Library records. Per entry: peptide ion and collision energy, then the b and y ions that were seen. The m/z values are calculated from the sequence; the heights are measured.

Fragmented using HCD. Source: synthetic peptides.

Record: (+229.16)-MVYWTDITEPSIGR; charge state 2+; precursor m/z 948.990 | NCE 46
{175.119, 31} = y1;
{232.140, 11} = y2;
{345.224, 5} = y3;
{361.211, 100} = b1;
{460.279, 50} = b2;
{529.309, 53} = y5;
{623.342, 32} = b3;
{658.352, 3} = y6;
{759.400, 4} = y7;
{809.422, 6} = b4;
{872.484, 13} = y8;
{910.469, 3} = b5;
{987.511, 2} = y9;
{1025.496, 16} = b6;
{1088.558, 2} = y10;
{1274.638, 1} = y11

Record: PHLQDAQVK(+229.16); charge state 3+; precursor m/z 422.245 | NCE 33
{235.119, 33} = b2;
{238.176, 2} = y2++;
{238.634, 5} = b4++;
{296.148, 15} = b5++;
{331.666, 6} = b6++;
{348.203, 8} = b3;
{376.276, 100} = y1;
{475.344, 67} = y2;
{476.262, 10} = b4;
{591.289, 35} = b5;
{603.403, 11} = y3;
{662.326, 14} = b6;
{790.384, 8} = b7

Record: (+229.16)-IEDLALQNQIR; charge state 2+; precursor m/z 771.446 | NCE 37
{175.119, 10} = y1;
{288.203, 2} = y2;
{343.254, 7} = b1;
{386.226, 1} = y6++;
{416.262, 2} = y3;
{472.297, 5} = b2;
{530.305, 2} = y4;
{587.324, 20} = b3;
{658.363, 2} = y5;
{700.408, 9} = b4;
{771.445, 100} = y6;
{842.484, 5} = y7;
{884.529, 9} = b6;
{955.568, 21} = y8;
{1012.588, 5} = b7;
{1070.595, 7} = y9;
{1126.631, 3} = b8;
{1199.638, 11} = y10;
{1254.689, 2} = b9

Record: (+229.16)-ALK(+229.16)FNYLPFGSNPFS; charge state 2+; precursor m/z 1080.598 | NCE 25
{253.118, 4} = y2;
{301.207, 4} = b1;
{350.171, 52} = y3;
{414.291, 4} = b2;
{464.214, 13} = y4;
{551.246, 1} = y5;
{608.267, 5} = y6;
{654.908, 32} = b7++;
{703.434, 4} = b8++;
{755.336, 2} = y7;
{771.549, 6} = b3;
{776.968, 17} = b9++;
{805.479, 8} = b10++;
{848.995, 15} = b11++;
{852.389, 77} = y8;
{906.016, 100} = b12++;
{918.618, 4} = b4;
{954.543, 6} = b13++;
{965.473, 8} = y9;
{1028.077, 28} = b14++;
{1032.661, 6} = b5;
{1195.724, 11} = b6;
{1308.808, 41} = b7;
{1552.929, 2} = b9;
{1811.026, 2} = b12

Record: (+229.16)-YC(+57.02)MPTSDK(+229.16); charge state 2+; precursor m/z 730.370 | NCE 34
{376.276, 100} = y1;
{388.721, 2} = y5++;
{393.234, 44} = b1;
{491.303, 9} = y2;
{553.264, 61} = b2;
{578.335, 14} = y3;
{679.382, 8} = y4;
{684.305, 54} = b3;
{776.435, 81} = y5;
{781.357, 2} = b4;
{882.405, 6} = b5;
{907.476, 15} = y6;
{969.437, 3} = b6;
{1067.506, 18} = y7;
{1084.464, 27} = b7

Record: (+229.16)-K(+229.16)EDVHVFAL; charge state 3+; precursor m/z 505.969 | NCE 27
{132.102, 4} = y1;
{203.139, 10} = y2;
{350.207, 7} = y3;
{416.252, 17} = b3++;
{465.787, 17} = b4++;
{534.316, 100} = b5++;
{583.850, 46} = b6++;
{657.385, 9} = b7++;
{692.903, 5} = b8++

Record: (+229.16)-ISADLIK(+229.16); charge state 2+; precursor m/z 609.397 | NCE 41
{343.254, 33} = b1;
{376.276, 60} = y1;
{430.286, 22} = b2;
{489.360, 24} = y2;
{501.323, 9} = b3;
{602.444, 42} = y3;
{616.350, 100} = b4;
{717.471, 12} = y4;
{729.434, 37} = b5;
{788.508, 8} = y5;
{842.518, 16} = b6;
{875.540, 27} = y6

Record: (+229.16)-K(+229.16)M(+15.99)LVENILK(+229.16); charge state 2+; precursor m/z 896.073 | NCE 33
{376.276, 100} = y1;
{489.360, 20} = y2;
{587.428, 18} = b1;
{595.354, 6} = b6++;
{602.444, 6} = y3;
{651.896, 5} = b7++;
{708.438, 4} = b8++;
{716.487, 12} = y4;
{734.464, 3} = b2;
{845.529, 11} = y5;
{944.598, 5} = y6;
{1057.682, 7} = y7;
{1075.659, 6} = b5;
{1204.717, 4} = y8;
{1302.786, 5} = b7;
{1415.870, 6} = b8